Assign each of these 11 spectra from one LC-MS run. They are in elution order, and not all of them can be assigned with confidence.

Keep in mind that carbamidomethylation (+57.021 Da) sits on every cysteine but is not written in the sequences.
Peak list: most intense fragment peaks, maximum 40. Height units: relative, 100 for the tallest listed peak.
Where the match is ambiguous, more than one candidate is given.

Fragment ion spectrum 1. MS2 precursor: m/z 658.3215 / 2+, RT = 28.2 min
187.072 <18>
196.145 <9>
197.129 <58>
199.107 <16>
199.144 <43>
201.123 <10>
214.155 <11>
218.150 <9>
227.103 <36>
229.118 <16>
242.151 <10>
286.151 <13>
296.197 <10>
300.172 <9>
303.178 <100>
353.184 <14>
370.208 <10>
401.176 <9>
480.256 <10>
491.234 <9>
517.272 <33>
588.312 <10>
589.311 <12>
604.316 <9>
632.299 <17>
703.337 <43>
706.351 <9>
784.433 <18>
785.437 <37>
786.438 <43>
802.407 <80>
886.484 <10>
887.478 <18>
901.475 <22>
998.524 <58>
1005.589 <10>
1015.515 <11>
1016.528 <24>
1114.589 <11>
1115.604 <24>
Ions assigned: y2 (303.178), y4 (517.272), y5 (632.299), y6 (703.337), y7 (802.407), y8 (901.475), y9 (998.524), b2 (187.072), y2-NH3 (286.151), y3-NH3 (401.176), internal-PV (197.129), internal-VV (199.144), internal-PVV (296.197)
Best candidate: EGMPVVADVDQR (confident, 99%)
Modified residues: none | Error: +3.5 ppm | Bonds covered: 8 of 11

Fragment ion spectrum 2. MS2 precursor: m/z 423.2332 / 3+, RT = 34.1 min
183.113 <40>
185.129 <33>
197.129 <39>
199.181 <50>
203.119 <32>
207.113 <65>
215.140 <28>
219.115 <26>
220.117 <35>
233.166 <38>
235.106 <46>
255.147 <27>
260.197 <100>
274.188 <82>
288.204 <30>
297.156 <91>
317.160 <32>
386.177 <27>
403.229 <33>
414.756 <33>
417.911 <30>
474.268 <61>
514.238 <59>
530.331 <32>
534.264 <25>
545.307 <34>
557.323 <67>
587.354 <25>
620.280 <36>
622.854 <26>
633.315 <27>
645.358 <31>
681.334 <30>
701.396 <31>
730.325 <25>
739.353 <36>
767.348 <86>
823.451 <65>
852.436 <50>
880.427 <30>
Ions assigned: y2 (260.197), b5 (514.238), y7-NH3 (852.436), b7-H2O (730.325)
Best candidate: GANRDFSFIIK (possible, 60%)

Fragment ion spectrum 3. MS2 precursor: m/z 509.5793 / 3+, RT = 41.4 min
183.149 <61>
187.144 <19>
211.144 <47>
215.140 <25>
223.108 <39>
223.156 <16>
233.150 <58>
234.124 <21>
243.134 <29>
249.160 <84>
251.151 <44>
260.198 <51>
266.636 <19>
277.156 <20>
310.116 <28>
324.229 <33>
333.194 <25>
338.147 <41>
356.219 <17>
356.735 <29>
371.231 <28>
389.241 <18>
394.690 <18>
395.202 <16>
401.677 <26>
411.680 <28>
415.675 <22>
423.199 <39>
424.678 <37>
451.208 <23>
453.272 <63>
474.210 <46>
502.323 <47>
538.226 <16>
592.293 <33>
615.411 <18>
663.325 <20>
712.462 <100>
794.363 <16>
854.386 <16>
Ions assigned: y2 (333.194), y4 (592.293), y6 (854.386), b2 (251.151), b4 (423.199), b7++ (394.690), a2 (223.156), a4 (395.202)
Best candidate: LHGDLHDFMQWK (probable, 90%)
Modified residues: none | Error: +1.6 ppm | Bonds covered: 6 of 11
Apparently also in the isolation window: SSMPIIELK (2+), giving y2 (260.198), y3 (389.241), y4 (502.323), y5 (615.411), y6 (712.462)

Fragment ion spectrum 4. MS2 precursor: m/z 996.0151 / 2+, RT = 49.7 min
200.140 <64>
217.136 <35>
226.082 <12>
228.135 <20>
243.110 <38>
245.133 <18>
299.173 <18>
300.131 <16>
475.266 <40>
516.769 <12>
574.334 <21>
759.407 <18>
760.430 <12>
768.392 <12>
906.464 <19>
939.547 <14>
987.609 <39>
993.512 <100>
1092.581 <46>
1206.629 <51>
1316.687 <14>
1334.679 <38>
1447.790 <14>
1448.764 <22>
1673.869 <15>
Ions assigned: y4 (475.266), y5 (574.334), y7 (759.407), y8 (906.464), y9 (993.512), y10 (1092.581), y11 (1206.629), y12 (1334.679), y13 (1447.790), b2 (245.133), y12-H2O (1316.687), a2 (217.136), internal-LN-CO (200.140), internal-LN (228.135), internal-NQ (243.110), internal-QGL (299.173), internal-NQG (300.131)
Best candidate: MLNQGLQNVSFGQVNSVR (confident, 99%)
Modified residues: none | Error: +5.1 ppm | Bonds covered: 10 of 17

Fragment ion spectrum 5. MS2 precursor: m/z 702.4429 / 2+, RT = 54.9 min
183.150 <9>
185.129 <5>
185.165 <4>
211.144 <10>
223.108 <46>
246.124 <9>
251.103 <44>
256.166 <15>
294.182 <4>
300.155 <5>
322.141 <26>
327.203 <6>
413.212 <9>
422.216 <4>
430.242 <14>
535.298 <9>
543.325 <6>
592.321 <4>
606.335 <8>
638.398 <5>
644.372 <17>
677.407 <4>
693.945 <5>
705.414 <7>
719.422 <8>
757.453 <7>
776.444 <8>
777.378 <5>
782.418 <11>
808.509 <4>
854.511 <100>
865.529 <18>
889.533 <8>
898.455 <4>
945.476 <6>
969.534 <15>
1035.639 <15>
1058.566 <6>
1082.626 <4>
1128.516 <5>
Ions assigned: y6 (638.398), y8 (808.509), y9 (865.529), y11 (1035.639), b3 (256.166)
Best candidate: VGVIGIGGLGHIAIK (probable, 90%)
Modified residues: none | Error: +3.7 ppm | Bonds covered: 5 of 14
Apparently also in the isolation window: SYAIDPITLPSAR (2+), giving b2 (251.103), b3 (322.141), y4 (430.242), y5 (543.325), y6 (644.372), y8 (854.511), y9 (969.534), y10 (1082.626)

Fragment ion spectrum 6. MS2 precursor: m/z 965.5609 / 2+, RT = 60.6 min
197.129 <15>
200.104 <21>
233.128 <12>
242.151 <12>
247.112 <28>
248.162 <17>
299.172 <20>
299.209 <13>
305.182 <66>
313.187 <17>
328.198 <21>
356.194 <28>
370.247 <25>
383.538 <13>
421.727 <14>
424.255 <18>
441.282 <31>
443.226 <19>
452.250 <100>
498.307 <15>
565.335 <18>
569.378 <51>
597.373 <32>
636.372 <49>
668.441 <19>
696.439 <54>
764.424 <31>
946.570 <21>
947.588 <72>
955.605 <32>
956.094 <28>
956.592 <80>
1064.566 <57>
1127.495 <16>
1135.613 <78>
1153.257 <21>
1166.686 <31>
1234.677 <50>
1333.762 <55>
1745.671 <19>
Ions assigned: y2 (248.162), y3 (305.182), y4 (452.250), y5 (565.335), y6 (636.372), y7 (764.424), y11 (1064.566), y12 (1135.613), y13 (1234.677), y14 (1333.762), b3 (299.209), b4 (370.247), b5 (441.282), b6 (498.307), b7 (597.373), b8 (696.439), b14 (1166.686), b5-NH3 (424.255), a7 (569.378), a8 (668.441), internal-QA (200.104), internal-LGA (242.151), internal-VQA (299.172), internal-QAI (313.187), internal-GVQA (356.194)
Best candidate: KLGAAGVVVAGSGVQAIFGTK (confident, 99%)
Modified residues: none | Error: +1.3 ppm | Bonds covered: 14 of 20

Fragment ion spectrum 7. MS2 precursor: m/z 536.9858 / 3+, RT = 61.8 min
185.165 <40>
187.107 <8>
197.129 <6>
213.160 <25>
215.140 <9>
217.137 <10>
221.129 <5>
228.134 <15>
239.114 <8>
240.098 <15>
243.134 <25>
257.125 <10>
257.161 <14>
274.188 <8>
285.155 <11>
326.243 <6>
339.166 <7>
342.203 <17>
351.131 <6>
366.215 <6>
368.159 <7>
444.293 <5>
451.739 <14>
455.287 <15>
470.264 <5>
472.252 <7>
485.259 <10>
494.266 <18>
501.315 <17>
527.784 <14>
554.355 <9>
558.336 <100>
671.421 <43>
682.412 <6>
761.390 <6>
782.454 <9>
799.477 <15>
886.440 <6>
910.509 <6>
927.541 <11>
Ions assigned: y2 (274.188), y4 (444.293), y5 (501.315), y6 (558.336), y7 (671.421), y8 (799.477), y9 (927.541), b2 (213.160), b3 (326.243), b4 (455.287), b5 (554.355), b6 (682.412), y2-NH3 (257.161), y8-NH3 (782.454), y9-NH3 (910.509), a2 (185.165), internal-LE-CO (215.140), internal-VQ (228.134), internal-LE (243.134), internal-QQ (257.125), internal-LGGG (285.155), internal-VLE (342.203), internal-LEVQ (470.264)
Best candidate: LVLEVQQQLGGGIVR (confident, 99%)
Modified residues: none | Error: -0.2 ppm | Bonds covered: 11 of 14

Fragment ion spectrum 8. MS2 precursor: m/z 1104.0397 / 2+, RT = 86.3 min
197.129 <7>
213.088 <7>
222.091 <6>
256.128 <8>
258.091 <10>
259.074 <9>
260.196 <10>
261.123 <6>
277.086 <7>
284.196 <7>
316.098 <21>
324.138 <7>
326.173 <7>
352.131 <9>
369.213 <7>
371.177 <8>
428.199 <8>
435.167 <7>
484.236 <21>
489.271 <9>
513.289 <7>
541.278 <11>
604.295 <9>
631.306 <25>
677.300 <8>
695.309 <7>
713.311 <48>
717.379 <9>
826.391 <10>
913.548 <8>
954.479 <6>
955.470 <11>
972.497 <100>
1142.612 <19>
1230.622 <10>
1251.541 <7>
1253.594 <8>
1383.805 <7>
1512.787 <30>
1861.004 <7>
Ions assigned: y2 (260.196), y4 (489.271), y5 (604.295), y6 (717.379), y9 (972.497), y11 (1142.612), y14 (1512.787), b6 (695.309), y9-H2O (954.479), y9-NH3 (955.470), b2-H2O (197.129), b3-H2O (326.173), b6-CH4SO (631.306), b6-H2O (677.300), internal-PGT (256.128), internal-PC (258.091), internal-EM[Oxidation]-H2O (259.074), internal-EM[Oxidation] (277.086), internal-IGL (284.196), internal-M[Oxidation]GF (352.131), internal-LPGT (369.213), internal-PCI (371.177), internal-PCIG (428.199), internal-PCIGL (541.278)
Best candidate: LTEM[Oxidation]GFPCIGLPGTIDNDIK (probable, 90%)
Modified residues: oxidation on M4 | Error: -0.1 ppm | Bonds covered: 7 of 19

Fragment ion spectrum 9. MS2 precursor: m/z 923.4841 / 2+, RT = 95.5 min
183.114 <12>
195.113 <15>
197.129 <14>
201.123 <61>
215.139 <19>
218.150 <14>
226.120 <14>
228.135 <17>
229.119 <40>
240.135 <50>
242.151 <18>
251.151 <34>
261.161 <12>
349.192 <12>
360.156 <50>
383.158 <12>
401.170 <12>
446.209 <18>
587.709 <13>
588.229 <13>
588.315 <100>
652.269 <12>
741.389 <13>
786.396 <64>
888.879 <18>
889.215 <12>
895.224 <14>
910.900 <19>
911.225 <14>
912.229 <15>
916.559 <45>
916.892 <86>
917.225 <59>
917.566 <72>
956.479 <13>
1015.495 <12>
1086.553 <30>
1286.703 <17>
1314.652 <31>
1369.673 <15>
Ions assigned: y2 (218.150), y3 (349.192), y6 (588.315), y12 (1286.703), b4 (446.209), y2-NH3 (201.123)
Best candidate: MKADNPFDLLLPAAMAK (possible, 45%); else MKADNPFDLILPAAMAK (possible, 45%)
Mass alone cannot separate the I and L versions.

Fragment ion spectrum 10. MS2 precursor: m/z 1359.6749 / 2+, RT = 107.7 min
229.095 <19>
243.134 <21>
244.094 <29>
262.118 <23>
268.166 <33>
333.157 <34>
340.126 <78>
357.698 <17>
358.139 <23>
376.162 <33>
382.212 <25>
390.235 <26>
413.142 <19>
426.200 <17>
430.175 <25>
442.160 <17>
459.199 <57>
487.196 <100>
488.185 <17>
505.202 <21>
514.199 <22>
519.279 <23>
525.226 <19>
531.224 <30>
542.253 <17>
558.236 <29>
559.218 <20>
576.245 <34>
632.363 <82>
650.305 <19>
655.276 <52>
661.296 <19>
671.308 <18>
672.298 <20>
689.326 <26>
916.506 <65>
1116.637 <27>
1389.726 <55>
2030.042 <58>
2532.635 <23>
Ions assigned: y4 (390.235), y5 (519.279), y6 (632.363), y9 (916.506), y11 (1116.637), y14 (1389.726), y20 (2030.042), b2 (244.094), b3 (358.139), b4 (505.202), b5 (576.245), b6 (689.326), b3-H2O (340.126), b4-H2O (487.196), b4-NH3 (488.185), b5-H2O (558.236), b5-NH3 (559.218), b6-H2O (671.308), b6-NH3 (672.298), internal-NN (229.095), internal-LE (243.134), internal-NF (262.118), internal-PAV (268.166), internal-NFA (333.157), internal-NNF (376.162), internal-PAVN (382.212)
Best candidate: ENNFALPAVNCVGTDSINAVLETAAK (probable, 90%)
Modified residues: only the fixed ones | Error: +0.8 ppm | Bonds covered: 11 of 25

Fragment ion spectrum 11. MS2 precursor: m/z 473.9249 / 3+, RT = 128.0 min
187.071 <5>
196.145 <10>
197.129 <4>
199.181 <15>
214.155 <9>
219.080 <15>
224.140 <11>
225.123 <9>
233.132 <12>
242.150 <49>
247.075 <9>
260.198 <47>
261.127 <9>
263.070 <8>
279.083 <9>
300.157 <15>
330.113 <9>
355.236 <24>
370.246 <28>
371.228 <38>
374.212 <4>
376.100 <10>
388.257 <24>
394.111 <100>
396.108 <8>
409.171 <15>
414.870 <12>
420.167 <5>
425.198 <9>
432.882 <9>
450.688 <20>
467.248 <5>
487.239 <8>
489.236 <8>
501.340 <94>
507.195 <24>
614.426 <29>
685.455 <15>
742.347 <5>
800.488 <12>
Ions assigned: y2 (260.198), y3 (388.257), y4 (501.340), y5 (614.426), y6 (685.455), y7 (800.488), b2 (247.075), b3 (394.111), b4 (507.195), y3-H2O (370.246), y3-NH3 (371.228), b3-CH4SO (330.113), b3-H2O (376.100), b7-CH4SO (742.347), a2 (219.080), internal-DA (187.071), internal-IQ-CO (214.155), internal-M[Oxidation]L-CO (233.132), internal-IQ (242.150), internal-M[Oxidation]L (261.127), internal-MM[Oxidation] (279.083), internal-LDA (300.157), internal-LIQ (355.236), internal-M[Oxidation]LL (374.212), internal-M[Oxidation]LLD (489.236)
Best candidate: DMM[Oxidation]LLDALIQLK (possible, 60%); else DM[Oxidation]MLLDALIQLK (unlikely, 35%)
Positional isomers that this scan does not fully resolve.

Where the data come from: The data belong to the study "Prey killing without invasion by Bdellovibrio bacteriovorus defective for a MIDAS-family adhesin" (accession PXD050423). Sample conditions: organism: Escherichia coli prey with Bdellovibrio bacteriovorus predator; strain: B. bacteriovorus HD100 Δbd0875 on E. coli S17-1; material: empty bdelloplasts enriched by Percoll gradient; genotype: predator deletion of bd0875 (MIDAS adhesin). The peptides come from proteins digested with trypsin. Fragmentation by HCD; spectra measured on Q Exactive.